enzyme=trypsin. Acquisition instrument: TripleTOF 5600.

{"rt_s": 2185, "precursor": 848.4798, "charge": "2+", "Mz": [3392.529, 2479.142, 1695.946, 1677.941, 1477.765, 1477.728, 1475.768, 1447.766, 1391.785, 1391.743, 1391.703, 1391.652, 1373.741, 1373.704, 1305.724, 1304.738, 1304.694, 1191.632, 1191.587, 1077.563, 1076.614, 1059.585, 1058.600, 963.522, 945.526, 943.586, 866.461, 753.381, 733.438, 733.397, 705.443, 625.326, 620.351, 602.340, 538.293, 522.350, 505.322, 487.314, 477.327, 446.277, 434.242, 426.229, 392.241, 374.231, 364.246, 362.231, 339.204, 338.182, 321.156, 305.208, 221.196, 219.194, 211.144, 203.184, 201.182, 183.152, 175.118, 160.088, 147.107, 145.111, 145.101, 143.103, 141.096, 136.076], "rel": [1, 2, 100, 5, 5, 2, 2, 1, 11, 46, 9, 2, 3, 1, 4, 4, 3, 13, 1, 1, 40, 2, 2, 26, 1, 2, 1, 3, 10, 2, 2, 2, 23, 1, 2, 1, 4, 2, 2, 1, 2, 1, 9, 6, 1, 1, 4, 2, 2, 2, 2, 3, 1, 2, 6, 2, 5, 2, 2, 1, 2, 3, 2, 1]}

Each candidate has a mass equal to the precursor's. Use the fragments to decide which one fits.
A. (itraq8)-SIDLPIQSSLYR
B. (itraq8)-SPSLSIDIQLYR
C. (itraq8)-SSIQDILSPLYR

A, which is (itraq8)-SIDLPIQSSLYR. Ion matches (b and y): 15 for A, 4 for B and 4 for C.

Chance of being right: 99%
Ions assigned:
136.076 → imm(Y)
175.118 → y1+
321.156 → y2-NH3+
338.182 → y2+
364.246 → a1+
392.241 → b1+
434.242 → y3-NH3+
477.327 → a2+
487.314 → b2-H2O+
505.322 → b2+
538.293 → y4+
602.340 → b3-H2O+
620.351 → b3+
625.326 → y5+
705.443 → a4+
733.438 → b4+
753.381 → y6+
866.461 → y7+
943.586 → b6+
945.526 → y8-H2O+
963.522 → y8+
1058.600 → y9-H2O+
1059.585 → y9-NH3+
1076.614 → y9+
1191.632 → y10+
1304.738 → y11+
1695.946 → p+